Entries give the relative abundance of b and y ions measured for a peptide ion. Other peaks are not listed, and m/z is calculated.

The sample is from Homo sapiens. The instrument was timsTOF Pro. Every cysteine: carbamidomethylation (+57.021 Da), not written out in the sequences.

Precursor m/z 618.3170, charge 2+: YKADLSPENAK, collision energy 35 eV
363.203;100 <b3>
558.288;66 <y5>
645.320;52 <y6>
678.346;87 <b6>
758.404;71 <y7>
873.431;57 <y8>
944.468;64 <y9>

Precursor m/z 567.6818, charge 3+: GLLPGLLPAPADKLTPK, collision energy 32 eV
244.166;52 <y2>
381.250;69 <b4>
386.732;100 <y7 2+>
435.258;88 <y8 2+>
458.297;32 <y4>
519.303;96 <y10 2+>
586.392;58 <y5>
664.439;70 <b7>
701.419;50 <y6>
709.424;62 <y14 2+>
772.456;30 <y7>
869.509;84 <y8>
1037.599;51 <y10>

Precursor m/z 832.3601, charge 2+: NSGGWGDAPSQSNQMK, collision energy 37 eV
316.125;85 <b4>
502.204;48 <b5>
607.287;46 <y5>
674.253;59 <b7>
735.345;50 <y6>
745.290;100 <b8>
822.377;44 <y7>
842.343;26 <b9>
919.430;62 <y8>
990.467;53 <y9>
1162.516;16 <y11>

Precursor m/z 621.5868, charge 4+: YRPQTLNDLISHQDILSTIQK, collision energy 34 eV
275.171;52 <y2>
320.172;48 <b2>
323.669;59 <b5 2+>
388.255;57 <y3>
417.224;39 <b3>
545.283;40 <b4>
576.335;66 <y5>
591.828;88 <y10 2+>
635.344;91 <y11 2+>
646.331;100 <b5>
689.419;47 <y6>
691.886;46 <y12 2+>
748.428;55 <y13 2+>
759.415;48 <b6>
805.941;71 <y14 2+>
862.963;59 <y15 2+>
873.458;30 <b7>
917.530;37 <y8>
988.485;33 <b8>
1045.589;26 <y9>

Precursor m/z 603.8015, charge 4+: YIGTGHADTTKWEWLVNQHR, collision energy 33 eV
408.188;90 <b8 2+>
554.279;48 <y4>
653.348;42 <y5>
666.323;38 <b12 2+>
700.341;95 <b7>
766.432;32 <y6>
952.511;40 <y7>
989.488;100 <y16 2+>
1081.554;30 <y8>
1267.633;8 <y9>

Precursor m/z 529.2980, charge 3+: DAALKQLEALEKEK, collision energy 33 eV
371.193;53 <b4>
404.250;20 <y3>
533.293;82 <y4>
627.346;41 <b6>
646.377;100 <y5>
700.411;39 <y12 2+>
717.414;66 <y6>
740.430;50 <b7>
940.510;38 <b9>
959.541;56 <y8>
1087.599;38 <y9>

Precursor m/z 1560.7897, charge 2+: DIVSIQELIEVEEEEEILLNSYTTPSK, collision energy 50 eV
331.198;100 <y3>
432.245;52 <y4>
533.293;22 <y5>
656.361;36 <b6>
696.356;38 <y6>
783.388;49 <y7>
785.404;74 <b7>
897.431;9 <y8>
898.488;32 <b8>
1010.515;36 <y9>
1011.572;34 <b9>
1123.599;63 <y10>
1140.615;42 <b10>

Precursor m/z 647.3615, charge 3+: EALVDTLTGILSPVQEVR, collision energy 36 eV
274.187;30 <y2>
314.171;40 <b3>
407.725;29 <y7 2+>
413.239;29 <b4>
520.809;35 <y9 2+>
528.266;54 <b5>
531.289;23 <y4>
629.314;18 <b6>
630.357;70 <y5>
656.385;24 <y12 2+>
727.410;55 <y6>
814.442;100 <y7>
900.467;24 <b9>
927.526;55 <y8>
1013.551;14 <b10>
1040.610;15 <y9>
1198.679;14 <y11>

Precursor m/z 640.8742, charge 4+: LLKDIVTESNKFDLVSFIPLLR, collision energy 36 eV
401.287;40 <y3>
470.297;36 <b4>
498.340;54 <y4>
500.290;43 <b9 2+>
583.381;28 <b5>
611.424;100 <y5>
682.450;36 <b6>
694.893;28 <b12 2+>
752.406;38 <b13 2+>
758.492;16 <y6>
783.497;41 <b7>
808.948;23 <b14 2+>
845.524;66 <y7>
912.540;24 <b8>
944.593;39 <y8>
1241.710;9 <b11>

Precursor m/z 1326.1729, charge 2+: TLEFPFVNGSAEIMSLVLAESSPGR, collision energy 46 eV
329.193;100 <y3>
816.421;45 <y8>
834.440;87 <b7>
915.489;12 <y9>
1115.605;56 <y11>
1246.646;56 <y12>